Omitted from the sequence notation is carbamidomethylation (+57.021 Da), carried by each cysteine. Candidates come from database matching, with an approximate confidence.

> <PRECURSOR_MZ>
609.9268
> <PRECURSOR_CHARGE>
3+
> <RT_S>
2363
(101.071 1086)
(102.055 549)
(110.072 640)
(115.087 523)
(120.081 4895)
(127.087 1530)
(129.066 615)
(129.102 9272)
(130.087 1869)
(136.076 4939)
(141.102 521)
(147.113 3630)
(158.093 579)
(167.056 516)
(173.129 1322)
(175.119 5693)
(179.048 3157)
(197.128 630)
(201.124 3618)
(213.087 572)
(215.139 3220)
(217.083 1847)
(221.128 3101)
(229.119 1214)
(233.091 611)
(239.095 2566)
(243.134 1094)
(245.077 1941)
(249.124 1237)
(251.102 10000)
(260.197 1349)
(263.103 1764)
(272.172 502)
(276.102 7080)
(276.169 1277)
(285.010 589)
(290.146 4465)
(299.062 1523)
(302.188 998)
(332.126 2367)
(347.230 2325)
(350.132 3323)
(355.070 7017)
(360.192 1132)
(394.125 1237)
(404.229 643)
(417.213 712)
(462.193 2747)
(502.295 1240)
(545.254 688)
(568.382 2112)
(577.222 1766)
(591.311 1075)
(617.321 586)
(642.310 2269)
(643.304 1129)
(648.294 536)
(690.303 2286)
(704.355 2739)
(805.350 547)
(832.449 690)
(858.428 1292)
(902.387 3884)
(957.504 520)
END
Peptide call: DYDEFKQPDIDGDDR
Confidence in the match: 0.99
PTMs: none; Chemical formula: C77H110N20O32; Monoisotopic mass: 1826.7595 Da; Precursor error: -0.5 ppm; Share of listed intensity explained: 33%; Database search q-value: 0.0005; Protein match: EF-hand domain-containing protein (PHATRDRAFT_49120, B7G9J8); Location: 146-160; Taxon: Phaeodactylum tricornutum; Order not fixed by the main ion series: D1-D3, E4-Q7, P8-D9, G12-D13
Peaks accounted for:
175.119 y1
290.146 y2
462.193 y4
577.222 y5
690.303 y6
902.387 y8
394.125 b3
158.093 y1-NH3
251.102 a2
404.229 internal FKQ
101.071 imm. Q
102.055 imm. E
120.081 imm. F
136.076 imm. Y

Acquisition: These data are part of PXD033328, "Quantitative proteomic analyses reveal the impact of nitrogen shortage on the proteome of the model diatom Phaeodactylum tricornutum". Sampled organism(s): Phaeodactylum tricornutum. Sample conditions: strain: Pt1 CCMP2561; material: cells; time: 7 days. Digestion: trypsin. Precursors were fragmented using HCD; instrument: Q Exactive HF.